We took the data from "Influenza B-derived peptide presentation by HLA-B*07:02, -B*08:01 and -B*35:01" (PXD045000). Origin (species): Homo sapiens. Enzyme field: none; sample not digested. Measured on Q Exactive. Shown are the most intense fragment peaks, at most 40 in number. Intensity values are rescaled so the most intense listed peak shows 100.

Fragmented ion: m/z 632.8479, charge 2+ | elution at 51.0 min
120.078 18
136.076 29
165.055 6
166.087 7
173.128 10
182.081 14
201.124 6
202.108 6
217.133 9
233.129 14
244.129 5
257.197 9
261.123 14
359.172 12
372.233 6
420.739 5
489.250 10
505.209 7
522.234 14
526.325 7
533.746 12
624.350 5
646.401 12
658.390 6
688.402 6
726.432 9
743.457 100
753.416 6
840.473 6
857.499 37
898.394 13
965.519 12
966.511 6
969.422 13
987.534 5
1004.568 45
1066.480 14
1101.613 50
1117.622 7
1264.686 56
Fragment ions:
y(1) 166.087
y(5) 646.401
y(6) 743.457
y(6)^2+ 372.233
y(7) 857.499
y(8) 1004.568
y(9) 1101.613
b(2) 261.123
b(4) 522.234
y(6)-17 726.432
y(7)-17 840.473
y(7)-17^2+ 420.739
y(8)-17 987.534
b(4)-17 505.209
a(2) 233.129
precursor 1264.686
internal PFN 359.172
Imm-Y 136.076
Ranked matches:
- YPFNPPKVRF: confident
Modified residues: none | Formula: C63H89N15O13 | Calculated monoisotopic mass: 1263.6764 Da | Bonds covered: 6 of 9 | Source protein: Ubiquitin-conjugating enzyme E2 K (UBE2K, P61086) | Location: 66-75 | Measured neutral mass: 1263.681 Da | Order not shown by the fragments: P6-R9